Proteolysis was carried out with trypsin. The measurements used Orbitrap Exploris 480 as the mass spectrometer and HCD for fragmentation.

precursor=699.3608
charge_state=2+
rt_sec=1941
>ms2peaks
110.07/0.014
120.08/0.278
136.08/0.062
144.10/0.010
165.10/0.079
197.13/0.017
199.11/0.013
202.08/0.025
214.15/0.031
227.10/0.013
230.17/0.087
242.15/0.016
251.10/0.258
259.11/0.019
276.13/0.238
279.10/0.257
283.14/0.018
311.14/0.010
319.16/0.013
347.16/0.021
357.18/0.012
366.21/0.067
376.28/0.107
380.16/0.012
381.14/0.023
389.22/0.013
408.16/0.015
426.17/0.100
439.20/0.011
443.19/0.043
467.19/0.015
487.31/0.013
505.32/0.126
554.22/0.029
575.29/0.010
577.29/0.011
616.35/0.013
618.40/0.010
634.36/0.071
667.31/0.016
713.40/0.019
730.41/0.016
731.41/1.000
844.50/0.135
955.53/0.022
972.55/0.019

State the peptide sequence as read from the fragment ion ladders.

At charge 2+, a precursor m/z of 699.3608 gives a neutral mass of 1396.707 Da.

y ions in order from the C-terminus, measured from water plus a proton (19.018):
y1 376.28: +357.26 = K(+229.16)
y2 505.32: +129.04 = E
y3 634.36: +129.04 = E
y4 731.41: +97.05 = P
y5 844.50: +113.09 = L/I
y6 972.55: +128.05 = Q
Last y ion to MH+: 425.16 = residues left unassigned

With a proton (1.007) as the starting point, the b ladder from the N-terminus reads:
b2 279.10: +278.09 = possibly D + Y, or F + M, or M + M(+15.99) (order not shown)
b3 426.17: +147.07 = F
b4 554.22: +128.05 = Q
b5 667.31: +113.09 = L/I

Together the steps give <gap 278.09>FQLPEEK[TMT6plex], with each open stretch written as its mass. Each L may be isoleucine.

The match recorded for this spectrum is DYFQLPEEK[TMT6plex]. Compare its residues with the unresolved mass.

The gap of 278.09 is DY, calculated 278.090.
Peptide mass: 1396.708 Da (calculated).

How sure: high, 99%
Interpreted peaks: 376.28 [y1], 505.32 [y2], 634.36 [y3], 731.41 [y4], 366.21 [y4^2], 844.50 [y5], 972.55 [y6], 279.10 [b2], 426.17 [b3], 554.22 [b4], 667.31 [b5], 487.31 [y2-H2O], 616.35 [y3-H2O], 713.40 [y4-H2O], 955.53 [y6-NH3], 408.16 [b3-H2O], 251.10 [a2], 199.11 [PE-CO internal], 214.15 [QL-CO internal], 227.10 [PE internal], 242.15 [QL internal], 276.13 [FQ internal], 283.14 [YF-CO internal], 311.14 [YF internal], 389.22 [FQL internal], 439.20 [YFQ internal], 120.08 [imm(F)], 136.08 [imm(Y)], 230.17 [intact tag]